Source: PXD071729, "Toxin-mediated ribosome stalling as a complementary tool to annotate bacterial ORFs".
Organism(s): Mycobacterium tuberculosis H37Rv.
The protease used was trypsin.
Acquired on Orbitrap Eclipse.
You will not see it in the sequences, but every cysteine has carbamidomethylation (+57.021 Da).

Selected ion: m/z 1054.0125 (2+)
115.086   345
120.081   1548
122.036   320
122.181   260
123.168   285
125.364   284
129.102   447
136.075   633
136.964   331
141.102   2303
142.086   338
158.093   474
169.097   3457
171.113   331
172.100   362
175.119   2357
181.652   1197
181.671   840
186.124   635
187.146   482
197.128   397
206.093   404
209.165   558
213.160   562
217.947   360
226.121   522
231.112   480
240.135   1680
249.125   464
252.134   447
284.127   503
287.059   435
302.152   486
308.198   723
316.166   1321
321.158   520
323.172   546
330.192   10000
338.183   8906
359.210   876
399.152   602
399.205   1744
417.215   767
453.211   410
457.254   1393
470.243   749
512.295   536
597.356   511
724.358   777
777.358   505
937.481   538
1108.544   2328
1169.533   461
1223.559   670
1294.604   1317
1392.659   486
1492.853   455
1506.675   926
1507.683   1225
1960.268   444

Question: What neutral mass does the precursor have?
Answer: The neutral mass is 2106.010 Da, from (m/z − 1.00728) × 2.

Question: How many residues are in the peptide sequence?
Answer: 20 residues in total.

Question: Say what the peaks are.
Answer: {"y1": 175.119, "y2": 338.183, "y3": 453.211, "y6": 724.358, "y8": 937.481, "y10": 1108.544, "y11": 1223.559, "y12": 1294.604, "y14": 1506.675, "b2": 169.097, "b3": 240.135, "y1-NH3": 158.093, "y2-NH3": 321.158, "b5-H2O": 470.243, "a2": 141.102, "int FT-H2O": 231.112, "int FT": 249.125, "int PAF": 316.166, "int PDAD": 399.152, "int PAFT": 417.215, "imm F": 120.081, "imm Y": 136.075, "y14 13C": 1507.683}

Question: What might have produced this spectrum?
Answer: APAFTLPDADGNNVSLADYR
Est. probability: 99%

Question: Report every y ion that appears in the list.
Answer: y1, y2, y3, y6, y8, y10, y11, y12 and y14.